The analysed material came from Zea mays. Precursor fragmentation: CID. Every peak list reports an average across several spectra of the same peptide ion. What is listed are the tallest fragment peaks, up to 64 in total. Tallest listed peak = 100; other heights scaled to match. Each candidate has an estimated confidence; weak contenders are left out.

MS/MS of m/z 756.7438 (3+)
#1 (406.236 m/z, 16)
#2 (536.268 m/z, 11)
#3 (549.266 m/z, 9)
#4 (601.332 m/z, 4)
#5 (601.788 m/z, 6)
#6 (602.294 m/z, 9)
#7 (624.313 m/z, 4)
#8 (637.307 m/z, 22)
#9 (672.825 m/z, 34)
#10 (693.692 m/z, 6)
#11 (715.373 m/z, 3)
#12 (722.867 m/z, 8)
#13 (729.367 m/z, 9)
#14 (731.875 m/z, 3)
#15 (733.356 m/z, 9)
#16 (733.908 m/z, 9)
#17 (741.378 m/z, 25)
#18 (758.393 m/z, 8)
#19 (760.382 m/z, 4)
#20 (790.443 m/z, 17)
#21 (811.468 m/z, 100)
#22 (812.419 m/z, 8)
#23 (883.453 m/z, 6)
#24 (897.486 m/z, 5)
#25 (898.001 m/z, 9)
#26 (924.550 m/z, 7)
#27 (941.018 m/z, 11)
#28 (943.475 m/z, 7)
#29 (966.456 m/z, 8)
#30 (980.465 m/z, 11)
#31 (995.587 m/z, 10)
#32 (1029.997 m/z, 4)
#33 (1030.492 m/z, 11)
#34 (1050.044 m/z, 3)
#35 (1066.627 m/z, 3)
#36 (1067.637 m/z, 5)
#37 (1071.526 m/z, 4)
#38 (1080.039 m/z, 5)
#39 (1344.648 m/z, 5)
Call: AGYEKPSPIQMAAIPLGLQQR
ID confidence: high, 90%
Other contenders: none in contention
Modifications: none; Chemical formula: C101H166N28O29S; Theoretical neutral mass: 2267.2096 Da; Intensity explained: 58%; Order not shown by the fragments: A1-K5, P6-I9, P15-L16, G17-R21
Fragment ions: 601.33: y5 | 811.47: y7 | 406.24: y7++ | 924.55: y8 | 995.59: y9 | 1066.63: y10 | 549.27: b5 | 943.48: b9 | 1071.53: b10 | 536.27: b10++ | 601.79: b11++ | 637.31: b12++ | 1344.65: b13 | 672.83: b13++ | 729.37: b14++ | 602.29: b11++ iso1